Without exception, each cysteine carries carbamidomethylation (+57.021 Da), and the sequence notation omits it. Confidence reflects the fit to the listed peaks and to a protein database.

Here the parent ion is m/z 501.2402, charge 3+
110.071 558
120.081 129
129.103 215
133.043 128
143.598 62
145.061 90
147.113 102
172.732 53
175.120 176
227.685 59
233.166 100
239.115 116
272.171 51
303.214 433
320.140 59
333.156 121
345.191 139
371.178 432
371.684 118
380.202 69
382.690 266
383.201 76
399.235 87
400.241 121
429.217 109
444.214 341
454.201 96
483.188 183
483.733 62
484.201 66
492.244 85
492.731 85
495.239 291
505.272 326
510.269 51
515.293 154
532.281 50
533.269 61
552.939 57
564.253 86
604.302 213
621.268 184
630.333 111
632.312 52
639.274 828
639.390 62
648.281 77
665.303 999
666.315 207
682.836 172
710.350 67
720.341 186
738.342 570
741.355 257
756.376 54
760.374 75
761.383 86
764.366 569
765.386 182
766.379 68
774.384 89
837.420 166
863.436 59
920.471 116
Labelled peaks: [(110.07, "Imm-H"), (133.04, "Imm-C(cam)"), (143.60, "y2-NH3++"), (175.12, "y1+"), (239.12, "b2+"), (303.21, "y2+"), (320.14, "b6++"), (333.16, "y5++"), (382.69, "y6++"), (483.19, "b4+"), (495.24, "prec-H2O+++"), (505.27, "y4+"), (510.27, "y9++"), (621.27, "b6-H2O+"), (632.31, "y11++"), (639.27, "b6+"), (648.28, "y5-NH3+"), (665.30, "y5+"), (682.84, "y12++"), (710.35, "a7+"), (720.34, "b7-H2O+"), (738.34, "b7+"), (764.37, "y6+"), (837.42, "b8+"), (863.44, "y7+"), (920.47, "y8+")]
Proposed sequence: HTEDVGVVCSDKR 99%
PTMs: only the fixed ones
Cleavages seen: 10 of 12
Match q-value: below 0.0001
Protein: Lysyl oxidase homolog 2 (LOXL2, Q9Y4K0)
Species: Homo sapiens
Measured neutral mass: 1500.699 Da

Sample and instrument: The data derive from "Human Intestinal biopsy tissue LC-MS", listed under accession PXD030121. Organism of origin: Homo sapiens. Experimental condition: material: colon biopsy tissue; clinical group: severe ulcerative colitis; treatment: none (no infliximab history). Peptides were produced with trypsin as the protease. For these measurements the instrument was Orbitrap Exploris 480 and fragmentation was done by HCD.